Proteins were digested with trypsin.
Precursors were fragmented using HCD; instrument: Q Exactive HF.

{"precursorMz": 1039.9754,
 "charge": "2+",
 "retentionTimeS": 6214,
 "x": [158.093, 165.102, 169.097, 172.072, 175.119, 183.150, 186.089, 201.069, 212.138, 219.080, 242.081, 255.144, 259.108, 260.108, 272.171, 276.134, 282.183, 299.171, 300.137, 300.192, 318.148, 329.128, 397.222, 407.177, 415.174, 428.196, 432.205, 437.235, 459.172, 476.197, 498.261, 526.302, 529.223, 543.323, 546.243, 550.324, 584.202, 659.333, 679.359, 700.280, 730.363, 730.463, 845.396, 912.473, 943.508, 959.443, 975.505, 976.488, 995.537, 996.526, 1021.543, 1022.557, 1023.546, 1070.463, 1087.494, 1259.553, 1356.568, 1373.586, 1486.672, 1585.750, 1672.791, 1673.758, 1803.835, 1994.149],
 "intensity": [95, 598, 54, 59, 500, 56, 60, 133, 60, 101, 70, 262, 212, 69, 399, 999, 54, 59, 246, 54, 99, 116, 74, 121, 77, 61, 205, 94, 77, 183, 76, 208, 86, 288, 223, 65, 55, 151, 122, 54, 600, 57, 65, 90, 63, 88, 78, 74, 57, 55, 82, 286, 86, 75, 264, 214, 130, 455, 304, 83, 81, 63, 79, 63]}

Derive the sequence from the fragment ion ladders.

The neutral mass of the precursor (m/z 1039.9754, 2+) is 2077.936 Da.

Series: y; read from: C-terminus; start: water plus a proton (19.018):
y1 175.119: +156.101 = R
y2 272.171: +97.052 = P
y3 432.205: +160.034 = C(+57.02)
y4 546.243: +114.038 = N
y5 659.333: +113.090 = L/I
y6 730.363: +71.030 = A
y7 845.396: +115.033 = D
y8 959.443: +114.047 = N
y9 1087.494: +128.051 = Q
y11 1259.553: +172.059 = perhaps D + G (order unknown)
y12 1373.586: +114.033 = N
y13 1486.672: +113.086 = L/I
y14 1585.750: +99.078 = V
y15 1672.791: +87.041 = S
y16 1803.835: +131.044 = M
The last y ion falls 275.11 short of MH+, which corresponds to perhaps F + Q, or M(+15.99) + Q (order unknown)

b-ion ladder, read starting at the N-terminus, from a single proton (1.007):
b2 276.134: +275.127 = perhaps F + Q, or K + M(+15.99) (order unknown)
b3 407.177: +131.043 = M

From these steps alone: <gap 275.127>MSVLN<gap 172.059>QNDALNC(+57.02)PR. Leu and Ile weigh the same, so both are written L.

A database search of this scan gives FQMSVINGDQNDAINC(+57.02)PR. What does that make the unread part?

The gap of 275.127 is FQ, calculated 275.127.
The gap of 172.059 is GD, calculated 172.048.
Peptide mass: 2077.931 Da (calculated).

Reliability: 0.99
Annotation: 158.09 -> y1-NH3 | 172.07 -> int. NG | 175.12 -> y1 | 201.07 -> int. MS-H2O | 219.08 -> int. MS | 255.14 -> y2-NH3 | 259.11 -> b2-NH3 | 260.11 -> int. QM | 272.17 -> y2 | 276.13 -> b2 | 282.18 -> int. SVI-H2O | 299.17 -> int. AIN | 300.14 -> int. MSV-H2O | 300.19 -> int. SVI | 318.15 -> int. MSV | 407.18 -> b3 | 415.17 -> y3-NH3 | 432.21 -> y3 | 476.20 -> b4-H2O | 529.22 -> y4-NH3 | 546.24 -> y4 | 659.33 -> y5 | 730.36 -> y6 | 845.40 -> y7 | 959.44 -> y8 | 1070.46 -> y9-NH3 | 1087.49 -> y9 | 1259.55 -> y11 | 1356.57 -> y12-NH3 | 1373.59 -> y12 | 1486.67 -> y13 | 1585.75 -> y14 | 1672.79 -> y15 | 1803.84 -> y16